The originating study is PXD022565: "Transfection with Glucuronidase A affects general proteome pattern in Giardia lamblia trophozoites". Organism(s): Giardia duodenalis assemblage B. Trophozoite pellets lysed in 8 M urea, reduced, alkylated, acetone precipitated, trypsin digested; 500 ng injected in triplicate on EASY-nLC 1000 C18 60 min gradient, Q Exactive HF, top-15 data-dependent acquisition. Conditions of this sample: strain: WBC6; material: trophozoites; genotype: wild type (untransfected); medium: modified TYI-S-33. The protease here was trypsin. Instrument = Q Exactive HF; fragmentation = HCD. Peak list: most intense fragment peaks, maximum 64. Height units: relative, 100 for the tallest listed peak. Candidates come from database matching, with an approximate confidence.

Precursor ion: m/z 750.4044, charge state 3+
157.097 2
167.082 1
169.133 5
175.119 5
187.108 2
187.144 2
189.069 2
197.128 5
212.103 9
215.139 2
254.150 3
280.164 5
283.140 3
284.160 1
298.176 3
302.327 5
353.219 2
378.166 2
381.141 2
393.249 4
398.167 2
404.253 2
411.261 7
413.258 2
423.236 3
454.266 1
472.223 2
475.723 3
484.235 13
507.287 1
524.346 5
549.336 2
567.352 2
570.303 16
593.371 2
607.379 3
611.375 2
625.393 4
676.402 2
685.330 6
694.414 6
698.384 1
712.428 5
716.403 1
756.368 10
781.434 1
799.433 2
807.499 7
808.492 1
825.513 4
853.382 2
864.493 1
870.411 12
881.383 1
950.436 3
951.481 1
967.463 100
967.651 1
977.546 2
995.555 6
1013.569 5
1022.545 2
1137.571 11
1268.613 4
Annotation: b2 = 157.097 | VP-CO internal = 169.133 | y1 = 175.119 | TI-CO internal = 187.144 | MG internal = 189.069 | VP internal = 197.128 | PN internal = 212.103 | TI internal = 215.139 | b3 = 254.150 | PVT-H2O internal = 280.164 | PNA internal = 283.140 | PVT internal = 298.176 | b4 = 353.219 | PNAD internal = 398.167 | PVTI internal = 411.261 | y3 = 423.236 | b5 = 454.266 | y8-NH3(2+) = 475.723 | y8(2+) = 484.235 | PVTII internal = 524.346 | b6-H2O = 549.336 | b6 = 567.352 | y4 = 570.303 | PVTIIT internal = 625.393 | y5 = 685.330 | y6 = 756.368 | y7-NH3 = 853.382 | y7 = 870.411 | y8-NH3 = 950.436 | y8 = 967.463 | y10 = 1137.571 | y11 = 1268.613
ID: GVPVTIITSLMGIPNADFTFR 99%
Modifications: none; Precursor mass error: -0.5 ppm; Intensity explained: 76%; Backbone bonds with an ion: 14 of 20; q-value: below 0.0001; Taxon: Giardia duodenalis